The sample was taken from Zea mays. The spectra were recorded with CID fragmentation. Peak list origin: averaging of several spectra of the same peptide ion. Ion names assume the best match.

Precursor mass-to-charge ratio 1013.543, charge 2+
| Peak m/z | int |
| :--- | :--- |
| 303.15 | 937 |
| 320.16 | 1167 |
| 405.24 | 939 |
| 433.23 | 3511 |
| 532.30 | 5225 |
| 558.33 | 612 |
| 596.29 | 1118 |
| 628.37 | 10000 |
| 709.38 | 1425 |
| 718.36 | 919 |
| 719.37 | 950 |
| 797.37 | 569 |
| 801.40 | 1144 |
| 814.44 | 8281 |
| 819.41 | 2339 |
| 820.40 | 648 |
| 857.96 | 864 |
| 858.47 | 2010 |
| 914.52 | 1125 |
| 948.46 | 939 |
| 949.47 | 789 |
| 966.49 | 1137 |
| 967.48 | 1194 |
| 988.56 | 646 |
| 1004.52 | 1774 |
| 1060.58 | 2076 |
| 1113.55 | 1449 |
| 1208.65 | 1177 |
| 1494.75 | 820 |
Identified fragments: 628.37 = y6, 814.44 = y7 +W, 1060.58 = y9 +FV, 1494.75 = y13, 320.16 = b3 +ATF, 433.23 = b4 +L, 532.30 = b5 +V, 718.36 = b7 +AD, 819.41 = b8 +T, 966.49 = b9 +F, 1113.55 = b10 +F, 801.40 = b8-H2O, 948.46 = b9-H2O, 405.24 = a4, 1004.52 = precursor-H2O(2+), 820.40 = b8 13C, 949.47 = b9-H2O 13C, 967.48 = b9 13C
Possible sequences:
* ATFLVADTFFVWPATLAR (very strong, 99%)
PTMs: none; Chemical formula: C99H144N22O24; Monoisotopic mass: 2025.0724 Da; Share of listed intensity explained: 80%; Bond coverage: 9 of 17